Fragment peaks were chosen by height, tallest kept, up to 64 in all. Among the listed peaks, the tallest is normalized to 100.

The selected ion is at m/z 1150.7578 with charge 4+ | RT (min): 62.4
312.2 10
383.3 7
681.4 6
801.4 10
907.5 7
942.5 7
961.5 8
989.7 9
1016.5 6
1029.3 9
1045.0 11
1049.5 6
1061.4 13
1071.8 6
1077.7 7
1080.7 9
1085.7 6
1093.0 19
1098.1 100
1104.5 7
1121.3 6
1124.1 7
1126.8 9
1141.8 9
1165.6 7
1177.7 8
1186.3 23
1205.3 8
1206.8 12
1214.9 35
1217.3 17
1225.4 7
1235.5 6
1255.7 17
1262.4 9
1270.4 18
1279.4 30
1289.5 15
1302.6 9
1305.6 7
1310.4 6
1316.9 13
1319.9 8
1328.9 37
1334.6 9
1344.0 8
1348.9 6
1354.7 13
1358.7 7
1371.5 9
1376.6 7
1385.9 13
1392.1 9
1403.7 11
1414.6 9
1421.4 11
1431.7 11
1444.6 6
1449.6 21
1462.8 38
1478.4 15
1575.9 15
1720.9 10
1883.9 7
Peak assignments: 681.4 = y5+, 907.5 = y7+ +LL, 1165.6 = y9+ +EE, 1302.6 = y10+ +H, 1403.7 = y11+ +T, 1720.9 = y14+ +STE, 1883.9 = y15+ +Y, 942.5 = y15++, 1080.7 = y17++ +FE, 1186.3 = y19++ +PN, 1214.9 = y20++ +G, 1279.4 = y21++ +E, 1328.9 = y22++ +V, 1478.4 = y25++ +DAI, 801.4 = b6+, 961.5 = b7+ +C(cam), 1289.5 = b10+ +QEA, 1449.6 = b11+ +C(cam), 1319.9 = y22-H2O++, 1061.4 = a8+, 1431.7 = b24-H2O++ or b11-H2O+
Best match: C(cam)IYC(cam)GFC(cam)QEAC(cam)PVDAIVEGPNFEYSTETHEELLYNKEK [very likely]
Mods: carbamidomethylation on C1, carbamidomethylation on C4, carbamidomethylation on C7 and carbamidomethylation on C11
Formula: C200H295N49O68S4
Calculated monoisotopic mass: 4599.0015 Da
Observed mass: 4599.002 Da
Order not shown by the fragments: C1-F6, Q8-A10, P12-V13, D14-I16, P20-N21, F22-E23, S25-E27, Y34-K38

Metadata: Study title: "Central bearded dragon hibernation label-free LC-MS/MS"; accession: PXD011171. The origin of the sample is Pogona vitticeps. The proteins were cleaved with trypsin. Acquisition was done on Orbitrap Fusion Lumos. Fragment tolerance: 0.5 m/z.